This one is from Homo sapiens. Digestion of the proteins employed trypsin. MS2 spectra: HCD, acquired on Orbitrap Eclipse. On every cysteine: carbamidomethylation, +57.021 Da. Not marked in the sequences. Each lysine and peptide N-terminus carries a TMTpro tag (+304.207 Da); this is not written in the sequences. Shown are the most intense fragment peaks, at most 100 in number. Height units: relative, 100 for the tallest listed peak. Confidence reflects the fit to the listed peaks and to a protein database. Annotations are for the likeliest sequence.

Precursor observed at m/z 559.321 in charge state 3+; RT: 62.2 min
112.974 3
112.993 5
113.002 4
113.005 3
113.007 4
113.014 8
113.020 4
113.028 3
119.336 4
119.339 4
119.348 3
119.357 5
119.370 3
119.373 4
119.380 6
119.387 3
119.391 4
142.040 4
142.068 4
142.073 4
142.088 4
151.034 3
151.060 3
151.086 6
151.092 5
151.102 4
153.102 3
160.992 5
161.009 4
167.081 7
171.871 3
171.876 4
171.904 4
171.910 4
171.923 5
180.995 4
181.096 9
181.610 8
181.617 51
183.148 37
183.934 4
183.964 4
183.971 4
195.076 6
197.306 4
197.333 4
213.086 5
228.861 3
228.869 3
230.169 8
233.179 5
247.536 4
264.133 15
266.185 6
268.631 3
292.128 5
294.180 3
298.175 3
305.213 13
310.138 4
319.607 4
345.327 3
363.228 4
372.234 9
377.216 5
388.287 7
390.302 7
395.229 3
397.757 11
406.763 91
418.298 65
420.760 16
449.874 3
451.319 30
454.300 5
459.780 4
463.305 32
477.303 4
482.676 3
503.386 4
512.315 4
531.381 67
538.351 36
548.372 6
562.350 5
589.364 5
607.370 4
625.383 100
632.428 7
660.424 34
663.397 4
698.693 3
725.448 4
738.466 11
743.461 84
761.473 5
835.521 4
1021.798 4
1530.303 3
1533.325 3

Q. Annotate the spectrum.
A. 298.175 int. PIS, 305.213 tag ion, 390.302 a1, 418.298 b1, 451.319 y1, 459.780 y6-H3PO4 2+, 503.386 a2, 531.381 b2, 538.351 y2, 607.370 y3-H2O, 625.383 y3, 632.428 a3, 660.424 b3, 738.466 y4, 743.461 b4-H3PO4, 835.521 y5

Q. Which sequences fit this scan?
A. LLET[Phospho]PISSK (prob. 0.99)

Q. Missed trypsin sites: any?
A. There are none.

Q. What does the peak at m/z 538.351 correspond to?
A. The peak at m/z 538.351 comes from y2, that is, the last 2 residues (SK), charge 1+.

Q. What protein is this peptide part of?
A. Centrosomal protein of 152 kDa (CEP152, O94986), residues 1348 to 1356.

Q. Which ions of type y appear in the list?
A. y1, y2, y3, y4 and y5.